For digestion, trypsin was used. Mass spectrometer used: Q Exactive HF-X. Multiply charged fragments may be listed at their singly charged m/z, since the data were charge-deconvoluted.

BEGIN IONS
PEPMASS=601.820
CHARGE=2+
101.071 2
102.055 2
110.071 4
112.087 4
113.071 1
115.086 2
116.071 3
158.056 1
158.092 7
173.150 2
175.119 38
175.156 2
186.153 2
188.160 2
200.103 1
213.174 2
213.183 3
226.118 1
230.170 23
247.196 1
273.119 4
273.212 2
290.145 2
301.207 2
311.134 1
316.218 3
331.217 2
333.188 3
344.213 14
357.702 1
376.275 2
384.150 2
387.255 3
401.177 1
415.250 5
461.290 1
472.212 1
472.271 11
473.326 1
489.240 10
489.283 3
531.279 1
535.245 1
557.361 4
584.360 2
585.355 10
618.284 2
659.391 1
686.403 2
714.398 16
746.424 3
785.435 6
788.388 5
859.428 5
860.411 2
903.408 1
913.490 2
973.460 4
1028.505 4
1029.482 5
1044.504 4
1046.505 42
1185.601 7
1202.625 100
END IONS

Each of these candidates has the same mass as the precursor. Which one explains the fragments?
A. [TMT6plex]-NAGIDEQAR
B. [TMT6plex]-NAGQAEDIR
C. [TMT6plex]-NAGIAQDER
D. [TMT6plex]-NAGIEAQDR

[TMT6plex]-NAGIEAQDR, labeled D. Count the b and y ions that match: 9 for A, 7 for B, 9 for C and 13 for D.

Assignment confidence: 99%
Annotation: [(101.071, "imm. Q"), (102.055, "imm. E"), (112.087, "imm. R-NH3"), (158.092, "y1-NH3"), (175.119, "y1"), (230.170, "tag ion"), (273.119, "y2-NH3"), (290.145, "y2"), (316.218, "a1"), (344.213, "b1"), (387.255, "a2"), (401.177, "y3-NH3"), (415.250, "b2"), (472.212, "y4-NH3"), (472.271, "b3"), (489.240, "y4"), (557.361, "a4"), (585.355, "b4"), (618.284, "y5"), (686.403, "a5"), (714.398, "b5"), (785.435, "b6"), (788.388, "y7"), (859.428, "y8"), (913.490, "b7"), (1202.625, "prec")]